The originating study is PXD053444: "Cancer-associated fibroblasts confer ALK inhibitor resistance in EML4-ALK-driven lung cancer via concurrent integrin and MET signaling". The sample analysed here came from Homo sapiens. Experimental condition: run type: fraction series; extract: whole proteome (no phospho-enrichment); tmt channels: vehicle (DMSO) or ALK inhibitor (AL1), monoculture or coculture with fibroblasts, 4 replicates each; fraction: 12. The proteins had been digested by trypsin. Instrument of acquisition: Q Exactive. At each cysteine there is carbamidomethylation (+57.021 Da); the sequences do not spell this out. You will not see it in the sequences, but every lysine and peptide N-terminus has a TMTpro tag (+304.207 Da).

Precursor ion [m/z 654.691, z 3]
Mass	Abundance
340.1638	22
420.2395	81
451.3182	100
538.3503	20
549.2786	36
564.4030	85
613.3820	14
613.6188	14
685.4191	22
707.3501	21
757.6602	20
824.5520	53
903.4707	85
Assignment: DEGTCRDFILK, confident
Chemical formula: C73[13C]14H142N18[15N]4O26S; Intensity explained: 66%; Bonds covered: 6 of 10; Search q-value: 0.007; Organism: Homo sapiens; Order not shown by the fragments: G3-T4, C5-D7, F8-I9
Labelled peaks:
  420.2395 b1
  451.3182 y1
  549.2786 b2
  564.4030 y2
  707.3501 b4
  824.5520 y4